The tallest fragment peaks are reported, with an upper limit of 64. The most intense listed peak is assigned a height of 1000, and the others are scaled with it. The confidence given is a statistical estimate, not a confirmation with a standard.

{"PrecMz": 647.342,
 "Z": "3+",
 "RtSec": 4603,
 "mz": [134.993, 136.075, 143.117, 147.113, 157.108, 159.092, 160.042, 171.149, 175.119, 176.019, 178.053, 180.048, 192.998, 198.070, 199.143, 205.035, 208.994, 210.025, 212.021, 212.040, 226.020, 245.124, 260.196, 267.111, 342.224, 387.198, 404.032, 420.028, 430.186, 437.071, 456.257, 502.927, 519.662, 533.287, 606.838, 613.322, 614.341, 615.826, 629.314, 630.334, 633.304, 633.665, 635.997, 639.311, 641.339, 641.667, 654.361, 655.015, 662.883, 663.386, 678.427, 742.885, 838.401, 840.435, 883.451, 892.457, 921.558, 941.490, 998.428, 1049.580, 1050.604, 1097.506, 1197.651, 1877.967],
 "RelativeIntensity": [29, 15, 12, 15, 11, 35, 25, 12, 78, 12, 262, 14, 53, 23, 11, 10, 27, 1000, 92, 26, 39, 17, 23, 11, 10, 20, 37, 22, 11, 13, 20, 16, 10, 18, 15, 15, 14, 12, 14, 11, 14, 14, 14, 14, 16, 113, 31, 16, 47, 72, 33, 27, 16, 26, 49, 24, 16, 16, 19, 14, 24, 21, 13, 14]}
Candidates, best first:
* RAVEPTWLTASNARPDR 0.90
Theoretical neutral mass: 1939.0024 Da
Share of listed intensity explained: 17%
Cleavages seen: 7 of 16
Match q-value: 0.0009
Precursor neutral mass: 1939.004 Da
Order taken from the database: A2-E4, P5-T6, L8-N12, A13-R14, P15-D16
Ion assignments: 641.667 precursor-NH3+++, 175.119 y1, 883.451 b16++, 159.092 imm. W, 654.361 b6, 742.885 y13++, 840.435 b7, 892.457 y16++, 456.257 b4, 387.198 y3, 641.339 precursor-H2O+++, 614.341 y5, 157.108 y1-H2O

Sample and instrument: The study covers Homo sapiens and Mus musculus. Enzyme used for proteolysis: trypsin. Measured on Q Exactive.